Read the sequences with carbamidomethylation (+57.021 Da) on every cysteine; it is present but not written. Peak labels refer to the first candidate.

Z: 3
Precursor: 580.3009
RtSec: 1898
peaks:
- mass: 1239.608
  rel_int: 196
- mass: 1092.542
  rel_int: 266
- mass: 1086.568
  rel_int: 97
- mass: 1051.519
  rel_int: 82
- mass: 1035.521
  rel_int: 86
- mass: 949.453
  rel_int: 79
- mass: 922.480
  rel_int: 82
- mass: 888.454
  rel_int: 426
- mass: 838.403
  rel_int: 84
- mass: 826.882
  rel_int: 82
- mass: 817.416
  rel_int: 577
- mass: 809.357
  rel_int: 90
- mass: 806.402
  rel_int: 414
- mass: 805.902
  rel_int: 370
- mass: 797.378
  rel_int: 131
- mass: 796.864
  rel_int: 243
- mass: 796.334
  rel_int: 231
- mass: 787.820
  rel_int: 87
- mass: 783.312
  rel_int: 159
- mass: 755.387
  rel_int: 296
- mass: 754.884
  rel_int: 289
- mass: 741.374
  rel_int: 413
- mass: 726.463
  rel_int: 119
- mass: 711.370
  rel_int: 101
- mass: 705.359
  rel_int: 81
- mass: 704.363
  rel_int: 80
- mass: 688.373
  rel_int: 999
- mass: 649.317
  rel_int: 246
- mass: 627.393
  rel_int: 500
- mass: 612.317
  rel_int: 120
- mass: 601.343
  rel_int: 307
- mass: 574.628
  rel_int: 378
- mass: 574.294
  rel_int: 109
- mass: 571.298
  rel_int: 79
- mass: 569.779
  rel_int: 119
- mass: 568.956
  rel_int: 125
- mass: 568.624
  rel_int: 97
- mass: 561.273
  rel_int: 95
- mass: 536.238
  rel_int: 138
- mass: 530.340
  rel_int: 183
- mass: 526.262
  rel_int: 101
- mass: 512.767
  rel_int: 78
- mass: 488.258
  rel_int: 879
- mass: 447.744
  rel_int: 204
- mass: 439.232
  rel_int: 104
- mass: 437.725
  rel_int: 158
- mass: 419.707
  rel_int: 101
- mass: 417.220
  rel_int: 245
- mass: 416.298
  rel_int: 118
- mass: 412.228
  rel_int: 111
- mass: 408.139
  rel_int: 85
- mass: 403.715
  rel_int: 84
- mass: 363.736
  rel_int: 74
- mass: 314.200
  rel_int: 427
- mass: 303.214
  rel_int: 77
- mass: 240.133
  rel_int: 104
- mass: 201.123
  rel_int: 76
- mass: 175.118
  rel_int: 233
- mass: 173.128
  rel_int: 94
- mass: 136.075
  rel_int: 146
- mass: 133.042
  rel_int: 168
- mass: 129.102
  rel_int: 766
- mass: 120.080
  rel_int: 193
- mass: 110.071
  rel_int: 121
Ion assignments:
175.118 y(1) +R
417.220 y(3) +NQ
488.258 y(4) +A
601.343 y(5) +I
688.373 y(6) +S
817.416 y(7) +E
888.454 y(8) +A
1035.521 y(9) +F
1092.542 y(10) +G
1239.608 y(11) +F
741.374 y(14)²⁺ +GGK
805.902 y(15)²⁺ +E
922.480 b(9)
1051.519 b(10) +E
526.262 b(10)²⁺
569.779 b(11)²⁺ +S
797.378 y(15)-NH3²⁺
240.133 b(2)-H2O
574.294 prec-H2O³⁺
574.628 prec-NH3³⁺
173.128 int(SI-CO)
201.123 int(SI)
120.080 Imm-F
806.402 y(15)²⁺ M+1
ID: KEGGKFGFAESIANQR
Confidence: 0.99
Competing matches: none close
Modifications: none; Molecular formula: C76H119N23O24; Theoretical neutral mass: 1737.8798 Da; Cleavages seen: 12 of 15; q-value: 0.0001; Protein match: Exosome complex component RRP45 (EXOSC9, Q06265); Protein positions: 277-292; Species: Homo sapiens; Precursor neutral mass: 1737.881 Da; Order taken from the database: G3-K5, N14-Q15

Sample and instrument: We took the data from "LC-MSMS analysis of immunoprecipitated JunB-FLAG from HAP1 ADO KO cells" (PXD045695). The sample was taken from Homo sapiens. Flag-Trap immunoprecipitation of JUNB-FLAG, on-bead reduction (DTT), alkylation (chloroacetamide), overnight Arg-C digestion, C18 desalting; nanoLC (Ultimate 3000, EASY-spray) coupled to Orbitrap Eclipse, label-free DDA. Experimental condition: strain: HAP1; material: cells; genotype: ADO knockout, transfected with JUNB-FLAG plasmid; health: chronic myelogenous leukemia derived cell line; treatment: non-targeting control siRNA; dose: 25 nM siRNA; medium: IMDM; extract: JUNB-FLAG immunoprecipitation (Flag-Trap), Arg-C digest. Recorded with HCD fragmentation (instrument: Orbitrap Eclipse).